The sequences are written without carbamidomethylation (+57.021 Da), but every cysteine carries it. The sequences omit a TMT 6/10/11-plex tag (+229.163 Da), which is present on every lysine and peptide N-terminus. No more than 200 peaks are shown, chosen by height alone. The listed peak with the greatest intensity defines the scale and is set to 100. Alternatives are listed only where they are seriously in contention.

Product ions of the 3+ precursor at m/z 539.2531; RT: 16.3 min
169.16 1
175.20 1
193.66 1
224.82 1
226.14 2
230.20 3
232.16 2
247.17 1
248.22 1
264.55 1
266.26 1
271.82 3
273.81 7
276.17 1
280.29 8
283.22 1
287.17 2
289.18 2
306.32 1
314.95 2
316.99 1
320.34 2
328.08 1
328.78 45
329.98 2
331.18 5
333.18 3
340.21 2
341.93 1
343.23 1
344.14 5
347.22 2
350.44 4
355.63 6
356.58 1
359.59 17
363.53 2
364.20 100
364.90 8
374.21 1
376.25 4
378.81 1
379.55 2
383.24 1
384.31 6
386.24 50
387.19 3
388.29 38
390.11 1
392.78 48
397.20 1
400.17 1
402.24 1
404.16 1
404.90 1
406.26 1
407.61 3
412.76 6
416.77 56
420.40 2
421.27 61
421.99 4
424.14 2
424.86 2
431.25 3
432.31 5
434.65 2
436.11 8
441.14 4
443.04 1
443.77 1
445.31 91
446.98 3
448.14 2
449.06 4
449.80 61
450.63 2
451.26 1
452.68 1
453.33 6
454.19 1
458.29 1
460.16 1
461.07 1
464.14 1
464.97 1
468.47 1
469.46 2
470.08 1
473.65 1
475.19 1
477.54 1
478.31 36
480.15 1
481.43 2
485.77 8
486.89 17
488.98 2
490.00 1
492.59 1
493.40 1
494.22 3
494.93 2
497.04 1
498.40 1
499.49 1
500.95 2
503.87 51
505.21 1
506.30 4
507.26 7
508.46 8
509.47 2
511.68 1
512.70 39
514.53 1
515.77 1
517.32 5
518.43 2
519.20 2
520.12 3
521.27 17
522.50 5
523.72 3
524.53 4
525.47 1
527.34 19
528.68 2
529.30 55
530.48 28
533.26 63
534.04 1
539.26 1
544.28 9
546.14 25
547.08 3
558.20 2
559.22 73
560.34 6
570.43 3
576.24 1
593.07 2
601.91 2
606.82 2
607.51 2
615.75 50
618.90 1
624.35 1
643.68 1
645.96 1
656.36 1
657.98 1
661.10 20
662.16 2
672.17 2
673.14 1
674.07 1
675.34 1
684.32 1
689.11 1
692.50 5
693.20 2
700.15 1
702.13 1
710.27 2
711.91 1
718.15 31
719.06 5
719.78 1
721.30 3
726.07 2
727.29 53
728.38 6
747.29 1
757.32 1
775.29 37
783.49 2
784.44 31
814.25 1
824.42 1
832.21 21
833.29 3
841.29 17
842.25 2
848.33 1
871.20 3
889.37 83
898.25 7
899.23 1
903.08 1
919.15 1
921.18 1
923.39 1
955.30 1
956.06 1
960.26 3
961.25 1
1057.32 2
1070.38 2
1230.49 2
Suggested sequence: SNQPAGGGGDCPGGR [0.99]
PTMs: only the fixed ones
Molecular formula: C60[13C]4H103N22[15N]O24S
Theoretical neutral mass: 1614.7372 Da
Error: +0.2 ppm
Intensity explained: 60%
Cleavages seen: 11 of 14
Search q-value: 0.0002
Species: Mus musculus
Cleavage: one end was not made by the enzyme
Residues the ladder does not order: S1-N2, P12-G13, G14-R15
Marked peaks: 232.16 y2 | 386.24 y4 | 546.14 y5 | 661.10 y6 | 718.15 y7 | 359.59 y7++ | 775.29 y8 | 388.29 y8++ | 832.21 y9 | 416.77 y9++ | 889.37 y10 | 445.31 y10++ | 960.26 y11 | 529.30 y12++ | 431.25 b2 | 559.22 b3 | 727.29 b5 | 784.44 b6 | 841.29 b7 | 421.27 b7++ | 898.25 b8 | 449.80 b8++ | 478.31 b9++ | 1070.38 b10 | 1230.49 b11 | 615.75 b11++ | 533.26 precursor-H2O+++ | 387.19 y4 isotope | 547.08 y5 isotope | 560.34 b3 isotope | 662.16 y6 isotope | 719.06 y7 isotope | 728.38 b5 isotope | 833.29 y9 isotope | 842.25 b7 isotope | 899.23 b8 isotope | 961.25 y11 isotope

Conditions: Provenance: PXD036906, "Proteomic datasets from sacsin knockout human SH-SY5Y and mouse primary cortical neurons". The sample originates from Mus musculus. Proteolytic enzyme: trypsin. MS/MS fragmentation: CID. Fragment m/z values are accurate only to about 0.5.